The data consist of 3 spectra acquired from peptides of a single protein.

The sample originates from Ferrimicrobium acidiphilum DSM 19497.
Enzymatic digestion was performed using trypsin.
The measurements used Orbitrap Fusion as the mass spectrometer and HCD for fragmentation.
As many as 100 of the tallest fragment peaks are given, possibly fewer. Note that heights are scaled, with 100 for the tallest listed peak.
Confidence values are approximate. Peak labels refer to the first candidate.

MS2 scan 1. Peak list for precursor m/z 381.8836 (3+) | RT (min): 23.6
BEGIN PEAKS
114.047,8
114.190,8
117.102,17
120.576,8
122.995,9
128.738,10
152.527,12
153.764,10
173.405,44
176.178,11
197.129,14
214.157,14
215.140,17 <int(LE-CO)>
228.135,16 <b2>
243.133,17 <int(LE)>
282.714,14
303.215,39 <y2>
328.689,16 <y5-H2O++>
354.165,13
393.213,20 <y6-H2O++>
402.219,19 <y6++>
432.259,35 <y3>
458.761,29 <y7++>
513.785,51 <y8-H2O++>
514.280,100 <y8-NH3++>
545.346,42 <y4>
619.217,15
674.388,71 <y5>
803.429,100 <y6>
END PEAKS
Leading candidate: VQLEEIEKR (prob. 0.99)

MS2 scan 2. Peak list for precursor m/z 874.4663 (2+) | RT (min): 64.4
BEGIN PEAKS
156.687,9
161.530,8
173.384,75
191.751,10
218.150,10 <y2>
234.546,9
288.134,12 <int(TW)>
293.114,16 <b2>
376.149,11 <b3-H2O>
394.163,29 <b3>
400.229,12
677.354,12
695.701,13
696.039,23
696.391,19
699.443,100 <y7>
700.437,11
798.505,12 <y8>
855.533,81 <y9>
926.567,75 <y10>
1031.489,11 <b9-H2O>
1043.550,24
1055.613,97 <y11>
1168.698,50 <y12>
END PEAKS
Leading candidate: YETWLEAGVPASILAK (prob. 0.99)

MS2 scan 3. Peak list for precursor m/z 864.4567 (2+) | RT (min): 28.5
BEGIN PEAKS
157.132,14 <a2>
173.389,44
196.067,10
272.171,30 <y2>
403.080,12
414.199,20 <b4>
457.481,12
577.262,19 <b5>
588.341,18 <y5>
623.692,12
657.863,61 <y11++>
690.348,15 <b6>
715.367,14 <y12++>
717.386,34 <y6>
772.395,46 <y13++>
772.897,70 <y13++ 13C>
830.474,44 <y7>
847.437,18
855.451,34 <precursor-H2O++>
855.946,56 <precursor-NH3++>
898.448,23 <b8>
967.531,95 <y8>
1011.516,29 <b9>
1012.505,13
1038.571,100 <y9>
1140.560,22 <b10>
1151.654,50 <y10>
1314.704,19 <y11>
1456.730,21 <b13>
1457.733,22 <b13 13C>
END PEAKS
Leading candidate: AINDYLAHLETSKPR (prob. 0.99)

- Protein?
  Uncharacterized protein (FEAC_09580, A0A0D8FVX7).

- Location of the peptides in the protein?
  AINDYLAHLETSKPR (16-30), VQLEEIEKR (42-50), YETWLEAGVPASILAK (104-119).

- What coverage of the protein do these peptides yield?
  Coverage: 40 of 126 residues, 32%.